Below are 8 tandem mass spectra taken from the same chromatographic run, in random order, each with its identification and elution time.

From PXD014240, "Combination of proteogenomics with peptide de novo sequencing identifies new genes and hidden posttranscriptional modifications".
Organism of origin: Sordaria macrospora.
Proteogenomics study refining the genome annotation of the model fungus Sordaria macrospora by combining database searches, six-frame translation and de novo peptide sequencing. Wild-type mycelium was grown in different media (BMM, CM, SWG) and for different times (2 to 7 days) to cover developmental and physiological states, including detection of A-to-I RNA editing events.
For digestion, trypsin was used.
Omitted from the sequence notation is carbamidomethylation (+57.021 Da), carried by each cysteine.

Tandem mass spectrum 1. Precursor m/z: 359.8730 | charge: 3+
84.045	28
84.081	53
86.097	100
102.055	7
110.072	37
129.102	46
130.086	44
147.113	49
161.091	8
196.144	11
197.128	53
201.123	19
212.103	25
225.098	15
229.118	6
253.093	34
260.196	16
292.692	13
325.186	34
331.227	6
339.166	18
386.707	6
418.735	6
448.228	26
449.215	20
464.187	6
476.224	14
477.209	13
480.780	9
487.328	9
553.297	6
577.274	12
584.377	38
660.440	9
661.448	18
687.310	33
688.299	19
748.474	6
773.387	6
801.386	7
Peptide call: QLDHPNIIK
Posterior probability: 0.99
Annotated peaks: 84.045 [immonium Q-NH3], 84.081 [immonium K-NH3], 86.097 [immonium L/I], 110.072 [immonium H], 129.102 [y1-H2O], 130.086 [y1-NH3], 147.113 [y1], 201.123 [int(LD-CO)], 212.103 [int(PN)], 225.098 [int(DH-CO)], 229.118 [int(LD)], 253.093 [int(DH)], 260.196 [y2], 292.692 [y5^2], 325.186 [int(PNI)], 339.166 [b3-H2O], 418.735 [y7^2], 464.187 [int(DHPN)], 476.224 [b4-H2O], 477.209 [b4-NH3], 487.328 [y4], 584.377 [y5], 688.299 [b6-NH3], 801.386 [b7-NH3]
tR = 17.9 min

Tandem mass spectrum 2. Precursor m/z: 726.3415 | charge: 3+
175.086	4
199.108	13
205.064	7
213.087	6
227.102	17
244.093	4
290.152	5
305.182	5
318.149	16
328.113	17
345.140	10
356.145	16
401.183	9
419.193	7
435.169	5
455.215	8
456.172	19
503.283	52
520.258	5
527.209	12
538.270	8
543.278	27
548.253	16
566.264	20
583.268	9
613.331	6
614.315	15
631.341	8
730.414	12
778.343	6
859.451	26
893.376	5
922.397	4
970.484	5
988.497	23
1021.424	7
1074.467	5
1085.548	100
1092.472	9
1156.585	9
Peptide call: M[Oxidation]GITFPDDQAPEEVQPTSAK
Posterior probability: 0.99
Annotated peaks: 199.108 [int(PT)], 205.064 [b2], 213.087 [int(PD)], 227.102 [int(PE)], 244.093 [int(DQ)], 290.152 [a3], 305.182 [y3], 318.149 [b3], 328.113 [int(PDD)], 356.145 [int(PEE)], 401.183 [b4-H2O], 419.193 [b4], 455.215 [int(PEEV)], 456.172 [int(PDDQ)], 503.283 [y5], 527.209 [int(PDDQA)], 538.270 [a5], 543.278 [y10^2], 548.253 [b5-H2O], 566.264 [b5], 613.331 [y6-H2O], 614.315 [y6-NH3], 631.341 [y6], 730.414 [y7], 778.343 [b7], 859.451 [y8], 893.376 [b8], 970.484 [y9-H2O], 988.497 [y9], 1021.424 [b9], 1085.548 [y10], 1092.472 [b10], 1156.585 [y11]
tR = 52.6 min

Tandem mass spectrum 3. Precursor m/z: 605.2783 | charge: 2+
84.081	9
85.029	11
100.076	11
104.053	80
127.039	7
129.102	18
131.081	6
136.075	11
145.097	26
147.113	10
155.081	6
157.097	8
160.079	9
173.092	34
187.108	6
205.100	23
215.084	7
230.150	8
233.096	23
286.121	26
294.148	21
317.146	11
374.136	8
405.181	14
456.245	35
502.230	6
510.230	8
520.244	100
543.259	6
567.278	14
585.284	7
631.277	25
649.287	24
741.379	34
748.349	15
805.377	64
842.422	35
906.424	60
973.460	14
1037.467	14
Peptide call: ATMTGVEPEM[Oxidation]K
Posterior probability: 0.99
Annotated peaks: 84.081 [immonium K-NH3], 104.053 [immonium M], 129.102 [y1-H2O], 145.097 [a2], 147.113 [y1], 155.081 [b2-H2O], 157.097 [int(GV)], 173.092 [b2], 205.100 [int(TM-CO)], 215.084 [int(TM-H2O)], 230.150 [y2-CH4SO], 233.096 [int(TM)], 286.121 [b3-H2O], 294.148 [y2], 374.136 [int(PEM[Oxidation])], 405.181 [b4], 456.245 [y4-CH4SO], 502.230 [y4-H2O], 510.230 [y9-H2O^2], 520.244 [y4], 543.259 [b6-H2O], 585.284 [y5-CH4SO], 631.277 [y5-H2O], 649.287 [y5], 741.379 [y7-CH4SO], 748.349 [y6], 805.377 [y7], 842.422 [y8-CH4SO], 906.424 [y8], 973.460 [y9-CH4SO], 1037.467 [y9]
tR = 15.0 min

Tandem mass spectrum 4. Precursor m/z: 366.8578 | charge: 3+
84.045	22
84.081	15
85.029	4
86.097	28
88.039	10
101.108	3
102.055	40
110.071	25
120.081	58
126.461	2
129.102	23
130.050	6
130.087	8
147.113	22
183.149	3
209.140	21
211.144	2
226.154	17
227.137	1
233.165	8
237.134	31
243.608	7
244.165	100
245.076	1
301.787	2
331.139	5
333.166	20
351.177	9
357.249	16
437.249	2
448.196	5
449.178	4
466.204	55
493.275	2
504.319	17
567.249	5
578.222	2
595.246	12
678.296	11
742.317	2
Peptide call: HVNDEFLPK
Posterior probability: 0.99
Annotated peaks: 84.045 [immonium E-H2O], 84.081 [immonium K-NH3], 86.097 [immonium L/I], 88.039 [immonium D], 101.108 [immonium K], 102.055 [immonium E], 110.071 [immonium H], 120.081 [immonium F], 129.102 [y1-H2O], 130.087 [y1-NH3], 147.113 [y1], 183.149 [int(LP-CO)], 209.140 [a2], 211.144 [int(LP)], 226.154 [y2-H2O], 227.137 [y2-NH3], 237.134 [b2], 244.165 [y2], 245.076 [int(DE)], 333.166 [b3-H2O], 351.177 [b3], 357.249 [y3], 448.196 [b4-H2O], 449.178 [b4-NH3], 466.204 [b4], 504.319 [y4], 567.249 [a5], 578.222 [b5-NH3], 595.246 [b5], 742.317 [b6]
tR = 22.9 min

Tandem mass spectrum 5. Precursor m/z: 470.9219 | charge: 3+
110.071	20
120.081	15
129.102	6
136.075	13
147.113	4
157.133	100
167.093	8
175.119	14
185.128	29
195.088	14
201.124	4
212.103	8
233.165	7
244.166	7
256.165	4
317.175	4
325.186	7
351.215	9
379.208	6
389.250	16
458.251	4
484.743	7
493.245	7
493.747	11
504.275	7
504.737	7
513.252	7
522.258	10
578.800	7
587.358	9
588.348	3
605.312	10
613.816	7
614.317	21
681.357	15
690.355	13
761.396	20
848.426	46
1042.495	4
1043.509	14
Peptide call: AIALGHSAWDLTR
Posterior probability: 0.99
Annotated peaks: 110.071 [immonium H], 157.133 [a2], 167.093 [int(GH-CO)], 175.119 [y1], 185.128 [b2], 195.088 [int(GH)], 256.165 [b3], 379.208 [int(ALGH)], 389.250 [y3], 493.245 [y8^2], 504.275 [y4], 613.816 [y11^2], 690.355 [y5], 761.396 [y6], 848.426 [y7], 1042.495 [y9]
tR = 46.5 min

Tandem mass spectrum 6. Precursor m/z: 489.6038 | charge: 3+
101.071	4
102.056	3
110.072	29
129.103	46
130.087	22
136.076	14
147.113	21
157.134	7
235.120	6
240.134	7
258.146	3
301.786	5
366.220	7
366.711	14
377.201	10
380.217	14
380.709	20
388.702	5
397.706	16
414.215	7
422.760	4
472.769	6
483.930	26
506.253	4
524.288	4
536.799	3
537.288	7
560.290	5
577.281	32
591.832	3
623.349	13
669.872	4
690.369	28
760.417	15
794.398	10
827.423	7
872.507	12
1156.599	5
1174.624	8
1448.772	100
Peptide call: QGVKQVHIAETEK
Posterior probability: 0.99
Annotated peaks: 101.071 [a1], 102.056 [immonium E], 110.072 [immonium H], 129.103 [y1-H2O], 130.087 [y1-NH3], 147.113 [y1], 258.146 [y2-H2O], 377.201 [y3], 380.217 [b7-H2O^2], 380.709 [b7-NH3^2], 414.215 [y7^2], 472.769 [b9-NH3^2], 483.930 [prec-NH3^3], 506.253 [y4], 524.288 [b5-NH3], 536.799 [b10-H2O^2], 537.288 [b10-NH3^2], 577.281 [y5], 591.832 [y10^2], 623.349 [b6-NH3], 669.872 [y12^2], 690.369 [y6], 760.417 [b7-NH3], 827.423 [y7], 872.507 [b8-H2O], 1174.624 [b11-NH3]
tR = 6.5 min

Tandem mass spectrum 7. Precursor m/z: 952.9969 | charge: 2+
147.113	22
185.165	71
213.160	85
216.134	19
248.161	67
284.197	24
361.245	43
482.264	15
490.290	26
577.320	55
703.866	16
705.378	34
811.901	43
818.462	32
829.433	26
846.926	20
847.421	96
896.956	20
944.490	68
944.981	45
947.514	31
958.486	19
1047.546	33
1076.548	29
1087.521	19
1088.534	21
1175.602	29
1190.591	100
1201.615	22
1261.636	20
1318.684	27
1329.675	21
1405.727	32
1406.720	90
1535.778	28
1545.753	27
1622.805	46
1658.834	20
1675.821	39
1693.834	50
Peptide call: LVASESKNEELQSELTK
Posterior probability: 0.99
Annotated peaks: 147.113 [y1], 185.165 [a2], 213.160 [b2], 216.134 [int(SK)], 248.161 [y2], 284.197 [b3], 361.245 [y3], 482.264 [b5-H2O], 490.290 [y4], 577.320 [y5], 705.378 [y6], 818.462 [y7], 846.926 [y15^2], 944.490 [prec-NH3^2], 947.514 [y8], 958.486 [b9], 1076.548 [y9], 1087.521 [b10], 1088.534 [b10 M+1], 1190.591 [y10], 1318.684 [y11], 1405.727 [y12]
tR = 28.0 min

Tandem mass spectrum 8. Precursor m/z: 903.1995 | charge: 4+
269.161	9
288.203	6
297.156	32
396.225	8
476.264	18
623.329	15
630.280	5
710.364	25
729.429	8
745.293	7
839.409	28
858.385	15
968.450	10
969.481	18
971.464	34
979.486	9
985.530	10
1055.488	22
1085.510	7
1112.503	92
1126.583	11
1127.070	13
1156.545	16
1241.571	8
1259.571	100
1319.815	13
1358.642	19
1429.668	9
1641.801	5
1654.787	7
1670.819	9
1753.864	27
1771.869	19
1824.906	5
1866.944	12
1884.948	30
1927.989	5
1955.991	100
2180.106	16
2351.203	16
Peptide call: KGEEDADLINAGKETVTLAPGAAVFGSEESFGMIR
Posterior probability: 0.99
Annotated peaks: 288.203 [y2], 297.156 [b3-H2O], 396.225 [int(PGAAV)], 476.264 [y4], 623.329 [y5], 710.364 [y6], 745.293 [b7], 839.409 [y7], 858.385 [b8], 968.450 [y8], 971.464 [b9], 1055.488 [y9], 1085.510 [b10], 1112.503 [y10], 1126.583 [b23^2], 1156.545 [b11], 1241.571 [y11-H2O], 1259.571 [y11], 1358.642 [y12], 1429.668 [y13], 1654.787 [y16], 1670.819 [b16], 1753.864 [b17-H2O], 1771.869 [b17], 1866.944 [b18-H2O], 1884.948 [b18], 1927.989 [a19], 1955.991 [b19], 2351.203 [b24]
tR = 79.2 min